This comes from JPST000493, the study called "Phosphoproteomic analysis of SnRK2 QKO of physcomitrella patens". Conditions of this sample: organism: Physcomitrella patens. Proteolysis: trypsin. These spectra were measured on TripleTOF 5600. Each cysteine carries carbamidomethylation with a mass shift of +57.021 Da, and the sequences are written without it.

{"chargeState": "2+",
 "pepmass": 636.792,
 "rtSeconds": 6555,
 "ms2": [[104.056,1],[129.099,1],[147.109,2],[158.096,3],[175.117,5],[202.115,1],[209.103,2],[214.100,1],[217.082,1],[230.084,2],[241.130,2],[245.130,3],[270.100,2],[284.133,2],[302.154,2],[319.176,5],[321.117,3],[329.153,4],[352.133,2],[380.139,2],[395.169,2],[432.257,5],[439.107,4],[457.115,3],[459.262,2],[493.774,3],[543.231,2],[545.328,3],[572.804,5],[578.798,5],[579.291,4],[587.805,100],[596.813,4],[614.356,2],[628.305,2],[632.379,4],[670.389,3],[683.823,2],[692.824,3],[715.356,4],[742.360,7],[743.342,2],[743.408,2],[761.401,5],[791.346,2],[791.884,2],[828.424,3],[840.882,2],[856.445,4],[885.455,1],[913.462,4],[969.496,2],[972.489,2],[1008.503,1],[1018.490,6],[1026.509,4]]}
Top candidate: MGS[Phospho]RESLLGSR
Assignment confidence: 0.95
Modified residues: phosphorylation on S3
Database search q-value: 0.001
Assignments:
175.117 → y1
217.082 → internal ES
319.176 → y3
432.257 → y4
459.262 → y8 2+
493.774 → y9-H3PO4 2+
543.231 → b5-H3PO4
587.805 → p-H3PO4 2+
614.356 → y6-H2O
632.379 → y6
743.342 → b7-H3PO4
743.408 → y7-H2O
761.401 → y7
856.445 → b8-H3PO4
913.462 → b9-H3PO4